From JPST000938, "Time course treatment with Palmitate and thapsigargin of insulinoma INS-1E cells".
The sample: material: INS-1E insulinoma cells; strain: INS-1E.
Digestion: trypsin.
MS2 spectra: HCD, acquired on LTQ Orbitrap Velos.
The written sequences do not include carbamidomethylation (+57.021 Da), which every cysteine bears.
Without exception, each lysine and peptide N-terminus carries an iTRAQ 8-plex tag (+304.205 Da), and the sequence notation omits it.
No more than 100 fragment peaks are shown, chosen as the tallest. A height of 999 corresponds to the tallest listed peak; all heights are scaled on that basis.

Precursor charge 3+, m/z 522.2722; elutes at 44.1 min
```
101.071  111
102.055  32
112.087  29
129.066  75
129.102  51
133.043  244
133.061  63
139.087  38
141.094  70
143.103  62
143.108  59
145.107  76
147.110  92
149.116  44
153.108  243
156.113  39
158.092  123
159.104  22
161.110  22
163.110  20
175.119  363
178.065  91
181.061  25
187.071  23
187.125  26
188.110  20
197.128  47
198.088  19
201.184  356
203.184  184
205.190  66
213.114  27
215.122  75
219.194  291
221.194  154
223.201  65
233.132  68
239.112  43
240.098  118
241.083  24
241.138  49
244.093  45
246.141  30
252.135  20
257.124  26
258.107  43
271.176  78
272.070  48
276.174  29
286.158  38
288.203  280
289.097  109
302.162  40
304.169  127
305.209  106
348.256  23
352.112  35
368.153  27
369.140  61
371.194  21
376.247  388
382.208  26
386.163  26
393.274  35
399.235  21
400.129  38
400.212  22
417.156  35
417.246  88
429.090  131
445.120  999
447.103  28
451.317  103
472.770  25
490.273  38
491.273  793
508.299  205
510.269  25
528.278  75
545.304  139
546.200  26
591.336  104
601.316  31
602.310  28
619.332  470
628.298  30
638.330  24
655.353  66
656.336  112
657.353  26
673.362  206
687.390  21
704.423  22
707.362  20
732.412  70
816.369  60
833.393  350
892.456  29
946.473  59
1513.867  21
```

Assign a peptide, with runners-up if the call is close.
ADQLCQQELR, almost certain, 99%

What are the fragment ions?
491.273 b(2) | 619.332 b(3) | 376.247 b(1) | 175.119 y(1) | 833.393 y(6) | 288.203 y(2) | 133.043 Imm-C(cam) | 673.362 y(5) | 545.304 y(4) | 158.092 y(1)-17 | 240.098 QE-18 internal | 656.336 y(5)-17 | 101.071 Imm-Q | 289.097 CQ internal | 305.209 intact tag | 591.336 a(3) | 417.246 y(3) | 271.176 y(2)-17 | 528.278 y(4)-17 | 732.412 b(4) | 655.353 y(5)-18 | 816.369 y(6)-17 | 946.473 y(7) | 244.093 DQ internal | 258.107 QE internal | 417.156 CQQ internal | 102.055 Imm-E | 601.316 b(3)-18 | 112.087 Imm-R-17 | 892.456 b(5) | 602.310 b(3)-17 | 368.153 QQE-18 internal | 546.200 CQQE internal | 386.163 QQE internal | 257.124 QQ internal | 348.256 a(1) | 400.212 y(3)-17 | 704.423 a(4) | 371.194 QEL internal | 399.235 y(3)-18

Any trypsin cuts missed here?
It has none.

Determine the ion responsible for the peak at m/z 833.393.
At m/z 833.393 the ion is y(6), which denotes the last 6 residues (CQQELR), charge 1+.